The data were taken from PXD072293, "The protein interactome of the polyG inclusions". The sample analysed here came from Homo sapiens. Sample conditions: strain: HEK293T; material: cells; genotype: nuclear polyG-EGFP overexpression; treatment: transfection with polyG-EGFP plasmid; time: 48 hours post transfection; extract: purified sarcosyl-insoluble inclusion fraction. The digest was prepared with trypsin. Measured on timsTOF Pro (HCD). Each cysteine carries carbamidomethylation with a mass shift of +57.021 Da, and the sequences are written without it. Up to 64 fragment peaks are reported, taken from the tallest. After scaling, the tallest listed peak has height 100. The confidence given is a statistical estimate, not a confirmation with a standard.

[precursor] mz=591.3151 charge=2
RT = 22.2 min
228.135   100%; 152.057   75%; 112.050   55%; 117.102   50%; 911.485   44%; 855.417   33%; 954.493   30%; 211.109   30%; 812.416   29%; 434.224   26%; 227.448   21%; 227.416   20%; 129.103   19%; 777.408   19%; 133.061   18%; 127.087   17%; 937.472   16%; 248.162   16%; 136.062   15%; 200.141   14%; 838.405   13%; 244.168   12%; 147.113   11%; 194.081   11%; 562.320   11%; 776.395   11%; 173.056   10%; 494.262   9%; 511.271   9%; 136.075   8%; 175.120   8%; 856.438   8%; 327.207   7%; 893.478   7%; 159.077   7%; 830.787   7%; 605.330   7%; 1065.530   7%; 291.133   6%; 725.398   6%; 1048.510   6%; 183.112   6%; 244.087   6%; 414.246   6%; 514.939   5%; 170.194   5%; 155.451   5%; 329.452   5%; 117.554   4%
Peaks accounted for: 228.135 -> b2+, 855.417 -> y7+, 954.493 -> y8+, 211.109 -> b2-NH3+, 434.224 -> y4+, 129.103 -> y1-H2O+, 937.472 -> y8-NH3+, 248.162 -> y2+, 200.141 -> a2+, 838.405 -> y7-NH3+, 147.113 -> y1+, 136.075 -> immonium Y, 327.207 -> b3+, 605.330 -> y5+, 1065.530 -> y9-NH3+
Putative peptide: VQVSYK[Carbamyl]GETK (very likely)
Mods: carbamylation on K6
Calculated mass: 1180.6088 Da
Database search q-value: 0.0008
Source protein: Heat shock 70 kDa protein 1A (HSPA1A, P0DMV8)
Residues: 103-112
Observed mass: 1180.616 Da
Order taken from the database: V1-Q2, S4-Y5, G7-E8